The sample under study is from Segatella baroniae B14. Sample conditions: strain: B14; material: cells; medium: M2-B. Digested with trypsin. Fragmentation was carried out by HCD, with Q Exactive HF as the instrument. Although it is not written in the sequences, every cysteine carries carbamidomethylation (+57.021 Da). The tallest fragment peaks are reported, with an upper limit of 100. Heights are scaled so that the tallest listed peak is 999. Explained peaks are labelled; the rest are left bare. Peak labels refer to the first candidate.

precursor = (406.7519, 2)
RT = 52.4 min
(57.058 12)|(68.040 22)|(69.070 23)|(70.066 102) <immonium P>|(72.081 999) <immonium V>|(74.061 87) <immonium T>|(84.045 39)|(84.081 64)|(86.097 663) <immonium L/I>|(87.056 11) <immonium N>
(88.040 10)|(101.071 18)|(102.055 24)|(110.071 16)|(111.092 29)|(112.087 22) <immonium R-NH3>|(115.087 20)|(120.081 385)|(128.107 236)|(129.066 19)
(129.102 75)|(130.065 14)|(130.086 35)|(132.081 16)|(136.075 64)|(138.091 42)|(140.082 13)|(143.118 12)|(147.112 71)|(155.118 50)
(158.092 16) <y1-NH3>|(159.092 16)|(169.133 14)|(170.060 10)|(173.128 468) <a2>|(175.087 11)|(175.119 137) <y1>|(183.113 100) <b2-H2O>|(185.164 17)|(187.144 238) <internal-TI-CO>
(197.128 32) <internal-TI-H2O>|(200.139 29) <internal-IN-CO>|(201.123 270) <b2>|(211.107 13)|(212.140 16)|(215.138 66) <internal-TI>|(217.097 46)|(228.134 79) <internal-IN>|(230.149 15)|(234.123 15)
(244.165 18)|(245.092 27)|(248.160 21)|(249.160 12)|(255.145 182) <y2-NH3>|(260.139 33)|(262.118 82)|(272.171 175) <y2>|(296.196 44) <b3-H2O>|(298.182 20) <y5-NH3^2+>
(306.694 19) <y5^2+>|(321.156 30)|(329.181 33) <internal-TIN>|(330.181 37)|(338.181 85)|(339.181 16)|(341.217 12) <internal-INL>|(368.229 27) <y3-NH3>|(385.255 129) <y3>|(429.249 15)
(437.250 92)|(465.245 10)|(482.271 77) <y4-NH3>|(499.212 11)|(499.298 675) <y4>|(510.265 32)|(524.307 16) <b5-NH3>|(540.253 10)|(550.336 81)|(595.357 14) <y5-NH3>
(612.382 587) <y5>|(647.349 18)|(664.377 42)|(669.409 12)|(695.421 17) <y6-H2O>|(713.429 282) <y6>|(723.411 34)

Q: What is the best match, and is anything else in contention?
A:
#1 VTINLPR (confidence 0.99)

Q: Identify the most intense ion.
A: Ion: immonium V. m/z: 72.081. Corresponds to the immonium ion of valine.

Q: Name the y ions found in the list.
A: y1, y2, y3, y4, y5 and y6.

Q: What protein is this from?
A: Xyl3C (D5KJA5), residues 810 to 816; the same sequence is also encoded elsewhere (other genes: 1).

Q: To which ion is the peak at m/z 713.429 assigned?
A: m/z 713.429 is identified as y6, representing the last 6 residues (TINLPR), charge 1+.